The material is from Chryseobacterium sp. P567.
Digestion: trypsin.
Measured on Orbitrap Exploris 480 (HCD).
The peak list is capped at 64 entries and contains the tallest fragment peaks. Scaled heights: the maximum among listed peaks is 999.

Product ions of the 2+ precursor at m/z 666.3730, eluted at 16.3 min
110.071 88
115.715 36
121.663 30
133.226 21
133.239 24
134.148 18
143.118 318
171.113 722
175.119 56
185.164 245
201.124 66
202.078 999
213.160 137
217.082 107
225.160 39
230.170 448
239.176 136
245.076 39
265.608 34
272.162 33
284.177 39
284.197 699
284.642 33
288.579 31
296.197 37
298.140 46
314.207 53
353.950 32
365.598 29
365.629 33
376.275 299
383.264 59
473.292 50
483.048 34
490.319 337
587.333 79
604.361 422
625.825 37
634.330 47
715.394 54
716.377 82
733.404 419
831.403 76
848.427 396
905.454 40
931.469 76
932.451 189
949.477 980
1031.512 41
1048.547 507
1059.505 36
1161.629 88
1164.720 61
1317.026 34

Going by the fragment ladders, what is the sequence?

Precursor neutral mass is 1330.731 Da (m/z 666.3730, charge state 2+).

y series, C-terminal end first, starting from the mass of water plus a proton (19.018):
y1 376.275: +357.257 = K(+229.16)
y2 490.319: +114.044 = N
y3 604.361: +114.042 = N
y4 733.404: +129.043 = E
y5 848.427: +115.023 = D
y6 949.477: +101.050 = T
y7 1048.547: +99.070 = V
y8 1161.629: +113.082 = L/I
The whole peptide (MH+) lies 170.11 above the last y ion, matching possibly A + V, or G + L/I (order not shown)

b-ion ladder, read starting at the N-terminus, from a single proton (1.007):
b2 171.113: +170.106 = possibly A + V, or G + L/I (order not shown)
b3 284.197: +113.084 = L/I
b4 383.264: +99.067 = V

That gives [gap 170.106]LVTDENNK[TMT6plex]; these steps do not settle the rest. Mass does not tell L from I, so L stands for either.

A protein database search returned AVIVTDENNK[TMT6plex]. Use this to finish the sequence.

AV accounts for the 170.106 gap (calc. 170.106).
Peptide mass: 1330.730 Da (calculated).

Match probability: 99%
Annotation: 143.118: a2 | 171.113: b2 | 185.164: int VI-CO | 201.124: int VT | 213.160: int VI | 217.082: int TD | 230.170: intact tag | 245.076: int DE | 284.197: b3 | 296.197: int IVT-H2O | 314.207: int IVT | 376.275: y1 | 383.264: b4 | 473.292: y2-NH3 | 490.319: y2 | 587.333: y3-NH3 | 604.361: y3 | 715.394: y4-H2O | 716.377: y4-NH3 | 733.404: y4 | 831.403: y5-NH3 | 848.427: y5 | 931.469: y6-H2O | 932.451: y6-NH3 | 949.477: y6 | 1031.512: y7-NH3 | 1048.547: y7 | 1161.629: y8